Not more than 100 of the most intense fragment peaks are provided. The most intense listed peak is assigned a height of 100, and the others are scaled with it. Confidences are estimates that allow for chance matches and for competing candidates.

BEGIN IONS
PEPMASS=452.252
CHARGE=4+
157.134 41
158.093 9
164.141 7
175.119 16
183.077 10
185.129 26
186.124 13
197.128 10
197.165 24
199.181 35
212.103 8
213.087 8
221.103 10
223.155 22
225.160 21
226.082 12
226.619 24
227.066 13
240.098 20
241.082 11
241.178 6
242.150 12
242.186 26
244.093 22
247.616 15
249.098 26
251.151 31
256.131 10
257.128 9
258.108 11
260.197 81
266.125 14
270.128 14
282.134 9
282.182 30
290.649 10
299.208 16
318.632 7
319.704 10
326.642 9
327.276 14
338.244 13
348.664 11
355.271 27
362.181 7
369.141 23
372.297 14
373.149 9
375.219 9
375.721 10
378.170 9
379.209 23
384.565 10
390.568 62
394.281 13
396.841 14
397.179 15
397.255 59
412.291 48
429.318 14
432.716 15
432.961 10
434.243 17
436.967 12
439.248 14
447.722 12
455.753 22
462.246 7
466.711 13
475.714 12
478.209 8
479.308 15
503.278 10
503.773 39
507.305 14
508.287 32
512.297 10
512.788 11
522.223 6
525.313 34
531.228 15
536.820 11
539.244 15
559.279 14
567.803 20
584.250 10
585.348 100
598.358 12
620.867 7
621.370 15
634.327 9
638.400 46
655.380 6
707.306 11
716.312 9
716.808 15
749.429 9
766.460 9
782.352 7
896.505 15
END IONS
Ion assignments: y2+ +LK at 260.197; y3+ +H at 397.255; y4+ +Q at 525.313; y5+ +I at 638.400; y5++ at 319.704; y6+ +Q at 766.460; b2+ +K[Carbamidomethyl]L at 299.208; b3+ +I at 412.291; b5+ +QD at 655.380; y2-H2O+ at 242.186; y4-H2O+ at 507.305; y4-NH3+ at 508.287; y5-NH3+ at 621.370; y6-NH3+ at 749.429; y6-NH3++ at 375.219; y7-H2O++ at 439.248; y8-H2O++ at 503.278; y8-NH3++ at 503.773; y9-NH3++ at 567.803; b2-NH3+ at 282.182; b3-H2O+ at 394.281; internal IQH at 379.209
Suggested sequence: K[Carbamidomethyl]LIQDQQEQIQHLK
P(correct): 45%
Also possible: [Carbamidomethyl]-KLIQDQQEQIQHLK, 45%
Precursor neutral mass: 1804.979 Da

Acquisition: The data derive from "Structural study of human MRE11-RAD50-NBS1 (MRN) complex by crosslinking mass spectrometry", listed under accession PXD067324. The sample originates from Homo sapiens. Recorded for this sample: material: purified recombinant MRN complex with ATM and DNA; strain: Expi293F (expression host); treatment: BS3 crosslinking with 80 bp dsDNA, ATP and ATM; extract: in-gel trypsin digest. enzyme=trypsin. MS used: Orbitrap Exploris 480. These are deconvoluted peaks, so an ion of higher charge, the precursor included, can appear at its 1+ m/z.